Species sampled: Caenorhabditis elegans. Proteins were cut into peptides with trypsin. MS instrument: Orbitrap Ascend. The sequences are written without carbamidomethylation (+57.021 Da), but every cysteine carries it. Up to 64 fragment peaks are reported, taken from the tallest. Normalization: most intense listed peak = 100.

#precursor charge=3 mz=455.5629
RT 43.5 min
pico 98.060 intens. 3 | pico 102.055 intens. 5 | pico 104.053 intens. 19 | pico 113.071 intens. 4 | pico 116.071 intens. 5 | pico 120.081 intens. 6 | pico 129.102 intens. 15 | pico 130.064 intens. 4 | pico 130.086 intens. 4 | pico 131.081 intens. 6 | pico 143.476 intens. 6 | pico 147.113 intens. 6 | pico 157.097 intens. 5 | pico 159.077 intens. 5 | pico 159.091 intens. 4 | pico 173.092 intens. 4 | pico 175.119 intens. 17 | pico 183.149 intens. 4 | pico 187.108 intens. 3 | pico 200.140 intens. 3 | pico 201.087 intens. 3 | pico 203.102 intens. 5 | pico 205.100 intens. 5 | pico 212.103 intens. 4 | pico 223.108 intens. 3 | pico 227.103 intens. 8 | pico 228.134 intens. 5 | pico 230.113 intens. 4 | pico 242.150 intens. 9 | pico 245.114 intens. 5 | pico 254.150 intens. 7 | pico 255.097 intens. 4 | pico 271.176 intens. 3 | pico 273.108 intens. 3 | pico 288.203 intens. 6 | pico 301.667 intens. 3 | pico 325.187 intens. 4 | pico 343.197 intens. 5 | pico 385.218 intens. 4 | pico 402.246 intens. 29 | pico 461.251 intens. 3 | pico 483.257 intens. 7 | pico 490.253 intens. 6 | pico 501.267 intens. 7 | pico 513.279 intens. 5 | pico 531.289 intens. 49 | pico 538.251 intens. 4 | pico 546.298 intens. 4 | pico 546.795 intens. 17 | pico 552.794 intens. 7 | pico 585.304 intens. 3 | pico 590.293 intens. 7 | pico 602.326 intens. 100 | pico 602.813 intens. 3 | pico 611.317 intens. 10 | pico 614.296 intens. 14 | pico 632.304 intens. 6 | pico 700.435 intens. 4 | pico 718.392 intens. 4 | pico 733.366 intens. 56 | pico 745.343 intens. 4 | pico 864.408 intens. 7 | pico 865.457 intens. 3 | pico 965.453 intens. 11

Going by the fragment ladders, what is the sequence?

The neutral mass calculated from the precursor m/z 455.5629 and charge 3+ is 1363.667 Da.

y ladder, read from the C-terminal end, beginning with water plus a proton (19.018):
y1 175.119: +156.101 = R
y2 288.203: +113.084 = L/I
y3 402.246: +114.043 = N
y4 531.289: +129.043 = E
y5 602.326: +71.037 = A
y6 733.366: +131.040 = M
y7 864.408: +131.042 = M
y8 965.453: +101.045 = T
How far from the last y ion to MH+? 399.22 = a stretch that the mass alone does not identify

b ions in order from the N-terminus, measured from a proton (1.007):
b2 159.077: +158.070 = a gap that fits A + S, or G + T (order open)
b? 501.267: +342.190 = a gap that fits R + W (order open)
b? 632.304: +131.037 = M

Across the two ladders, b 159.077 to the complement of y 965.453: 241.15 = a gap that fits L/I + Q (order open)

These steps get as far as [158.070][241.15]TMMAENLR, leaving the gaps open. Leu and Ile weigh the same, so both are written L.

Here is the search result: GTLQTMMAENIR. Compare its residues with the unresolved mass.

158.070 = GT (calculated 158.069)
241.15 = LQ (calculated 241.143)
Whole peptide: calculated 1363.659 Da, measured 1363.667.

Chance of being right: 90%
Ion assignments: 602.326 y5, 733.366 y6, 531.289 y4, 402.246 y3, 104.053 immonium M, 175.119 y1, 614.296 b6-H2O, 965.453 y8, 242.150 LQ internal, 864.408 y7, 483.257 b5-H2O, 501.267 b5, 254.150 b3-H2O, 632.304 b6, 288.203 y2, 131.081 a2, 159.077 b2, 228.134 NI internal, 513.279 y4-H2O, 102.055 immonium E, 343.197 TLQ internal, 212.103 QT-H2O internal, 173.092 AE-CO internal, 385.218 y3-NH3, 538.251 y9-H2O 2+, 745.343 b7-H2O, 325.187 TLQ-H2O internal, 230.113 QT internal, 201.087 AE internal, 301.667 y5 2+, 271.176 y2-NH3, 585.304 y5-NH3, 200.140 NI-CO internal